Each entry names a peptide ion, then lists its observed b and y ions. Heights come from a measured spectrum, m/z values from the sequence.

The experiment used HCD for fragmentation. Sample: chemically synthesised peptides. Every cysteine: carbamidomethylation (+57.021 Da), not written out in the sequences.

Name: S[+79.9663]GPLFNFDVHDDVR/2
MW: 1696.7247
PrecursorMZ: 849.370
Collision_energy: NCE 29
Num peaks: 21
175.119 160 y1
274.187 929 y2
322.080 90 b3
389.214 130 y3
435.164 90 b4
504.241 90 y4
558.757 50 y9++
582.232 70 b5
632.291 200 y10++
641.300 400 y5
737.360 420 y12++
740.369 330 y6
765.870 270 y13++
843.344 40 b7
855.396 360 y7
1002.464 450 y8
1116.507 999 y9
1263.575 490 y10
1309.525 60 b11
1376.659 360 y11
1424.552 100 b12

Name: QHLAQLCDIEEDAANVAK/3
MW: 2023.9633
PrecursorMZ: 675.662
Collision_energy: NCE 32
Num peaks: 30
147.113 170 y1
218.150 350 y2
266.125 190 b2
289.656 120 b5++
317.218 190 y3
346.198 150 b6++
379.209 240 b3
426.213 80 b7++
431.261 370 y4
450.246 270 b4
483.727 350 b8++
502.298 360 y5
530.269 20 y10++
540.269 30 b9++
573.336 430 y6
578.305 659 b5
604.790 30 b10++
688.362 589 y7
691.389 609 b6
726.825 20 b12++
762.343 20 b13++
817.405 759 y8
851.419 120 b7
946.448 999 y9
966.446 500 b8
1059.532 130 y10
1079.530 110 b9
1174.559 170 y11
1208.573 30 b10
1334.589 40 y12

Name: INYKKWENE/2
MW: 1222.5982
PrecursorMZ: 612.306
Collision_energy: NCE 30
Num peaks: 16
148.060 410 y1
228.134 689 b2
262.103 300 y2
391.146 30 y3
391.198 120 b3
481.758 40 b7++
498.743 310 y7++
538.780 110 b8++
555.764 999 y8++
577.225 60 y4
647.388 60 b5
705.320 270 y5
833.415 410 y6
962.509 170 b7
996.479 519 y7
1110.521 140 y8

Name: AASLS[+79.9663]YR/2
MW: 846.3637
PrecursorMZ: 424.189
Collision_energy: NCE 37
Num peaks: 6
143.081 500 b2
175.119 999 y1
230.114 60 b3
309.636 20 y4++
338.182 410 y2
505.181 100 y3

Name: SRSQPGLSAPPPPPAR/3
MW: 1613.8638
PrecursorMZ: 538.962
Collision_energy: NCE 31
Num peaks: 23
175.119 40 y1
220.634 40 y4++
269.161 220 y5++
307.156 90 b6++
317.687 470 y6++
343.209 20 y3
363.698 110 b7++
366.214 999 y7++
407.214 100 b8++
440.262 110 y4
442.733 70 b9++
459.231 130 b4
491.259 30 b10++
537.314 490 y5
556.284 10 b5
613.305 160 b6
634.367 589 y6
726.389 90 b7
731.420 779 y7
802.457 30 y8
813.421 120 b8
884.458 579 b9
889.489 40 y9

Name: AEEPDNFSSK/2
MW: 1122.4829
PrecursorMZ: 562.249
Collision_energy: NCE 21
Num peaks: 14
147.113 20 y1
201.087 879 b2
234.145 30 y2
321.177 80 y3
330.130 549 b3
397.688 150 y7++
462.209 250 y8++
468.245 40 y4
526.730 40 y9++
582.288 30 y5
697.315 30 y6
794.368 999 y7
803.321 10 b7
923.411 320 y8

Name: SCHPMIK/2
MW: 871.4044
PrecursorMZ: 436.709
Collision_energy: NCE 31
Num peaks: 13
147.113 609 y1
248.070 220 b2
260.197 370 y2
313.178 210 y5++
385.129 579 b3
391.237 180 y3
393.193 170 y6++
482.182 100 b4
488.290 999 y4
613.222 410 b5
625.349 320 y5
726.306 110 b6
785.380 40 y6

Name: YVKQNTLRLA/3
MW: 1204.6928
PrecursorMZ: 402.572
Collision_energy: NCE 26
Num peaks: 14
203.139 35 y2
263.139 140 b2
287.190 35 y5++
359.240 350 y3
367.695 35 b6++
408.240 18 y7++
472.288 999 y8++
502.288 35 b8++
519.293 70 b4
521.822 824 y9++
573.372 263 y5
633.336 53 b5
687.415 210 y6
815.473 333 y7

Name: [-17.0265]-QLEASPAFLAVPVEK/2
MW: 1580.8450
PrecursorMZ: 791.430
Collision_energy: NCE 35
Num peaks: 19
147.113 30 y1
225.123 160 b2
276.155 120 y2
354.166 410 b3
375.224 30 y3
425.203 160 b4
472.277 999 y4
512.235 170 b5
535.816 70 y10++
571.345 150 y5
609.288 20 b6
642.382 150 y6
680.325 60 b7
755.466 140 y7
827.393 20 b8
902.535 130 y8
973.572 50 y9
1070.625 250 y10
1157.656 30 y11

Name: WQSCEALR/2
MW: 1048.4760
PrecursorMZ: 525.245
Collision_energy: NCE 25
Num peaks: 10
175.119 40 y1
288.203 30 y2
315.145 260 b2
359.240 50 y3
402.177 30 b3
432.206 40 y7++
488.283 30 y4
648.313 100 y5
735.345 999 y6
863.404 160 y7

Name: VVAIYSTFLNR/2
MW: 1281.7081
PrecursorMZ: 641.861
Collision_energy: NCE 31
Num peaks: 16
175.119 60 y1
199.144 559 b2
270.181 719 b3
289.162 40 y2
383.265 110 b4
402.246 50 y3
450.732 40 y7++
507.274 70 y8++
546.329 10 b5
549.314 110 y4
650.362 280 y5
737.394 609 y6
900.457 999 y7
1013.541 280 y8
1084.579 709 y9
1183.647 30 y10

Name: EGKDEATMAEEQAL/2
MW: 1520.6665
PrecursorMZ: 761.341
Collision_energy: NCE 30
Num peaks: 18
132.102 699 y1
203.139 999 y2
331.198 430 y3
430.193 170 b4
431.684 180 b8++
467.203 360 b9++
531.724 430 b10++
559.236 330 b5
596.245 470 b11++
630.273 739 b6
660.275 260 b12++
695.793 310 b13++
731.321 430 b7
862.361 579 b8
933.398 649 b9
1062.441 779 b10
1191.483 679 b11
1319.542 240 b12